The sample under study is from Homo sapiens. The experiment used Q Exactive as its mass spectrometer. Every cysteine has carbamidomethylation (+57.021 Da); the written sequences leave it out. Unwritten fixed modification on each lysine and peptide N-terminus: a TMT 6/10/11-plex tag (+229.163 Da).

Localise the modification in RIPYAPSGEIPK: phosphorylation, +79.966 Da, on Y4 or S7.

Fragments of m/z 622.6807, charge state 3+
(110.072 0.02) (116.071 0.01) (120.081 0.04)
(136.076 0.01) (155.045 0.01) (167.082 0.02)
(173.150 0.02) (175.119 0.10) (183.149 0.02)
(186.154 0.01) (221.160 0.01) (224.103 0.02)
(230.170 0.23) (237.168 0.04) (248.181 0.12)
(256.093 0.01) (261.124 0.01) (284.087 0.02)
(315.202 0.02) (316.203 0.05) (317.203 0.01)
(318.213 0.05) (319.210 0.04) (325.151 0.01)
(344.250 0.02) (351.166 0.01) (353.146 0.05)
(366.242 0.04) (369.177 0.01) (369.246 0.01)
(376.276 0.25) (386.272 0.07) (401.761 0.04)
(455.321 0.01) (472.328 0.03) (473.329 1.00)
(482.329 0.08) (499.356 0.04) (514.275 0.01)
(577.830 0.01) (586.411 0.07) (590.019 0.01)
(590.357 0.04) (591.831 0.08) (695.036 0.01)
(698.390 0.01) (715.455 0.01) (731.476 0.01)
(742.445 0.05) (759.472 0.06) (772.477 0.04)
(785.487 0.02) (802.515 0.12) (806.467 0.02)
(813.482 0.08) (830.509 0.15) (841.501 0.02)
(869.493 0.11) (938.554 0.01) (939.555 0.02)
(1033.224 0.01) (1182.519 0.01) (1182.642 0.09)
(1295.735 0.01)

So it is S7: RIPYAPS[Phospho]GEIPK. The ion evidence from b4 at 759.472 and b5 at 830.509 matches a modified S7 and not a modification on Y4.

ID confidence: 0.99
Annotated peaks:
- immonium Y, 136.076
- whole tag, 230.170
- y2^2, 237.168
- internal-PY, 261.124
- y1, 376.276
- b1, 386.272
- y2-H2O, 455.321
- y2, 473.329
- b2-NH3, 482.329
- b2, 499.356
- y3, 586.411
- prec-H3PO4^3, 590.019
- b9-H3PO4^2, 591.831
- y4, 715.455
- a4, 731.476
- b4-NH3, 742.445
- b4, 759.472
- y5, 772.477
- a5, 802.515
- b5-NH3, 813.482
- b5, 830.509
- y6-H3PO4, 841.501
- y7-H3PO4, 938.554
- b9-H3PO4, 1182.642
- b10-H3PO4, 1295.735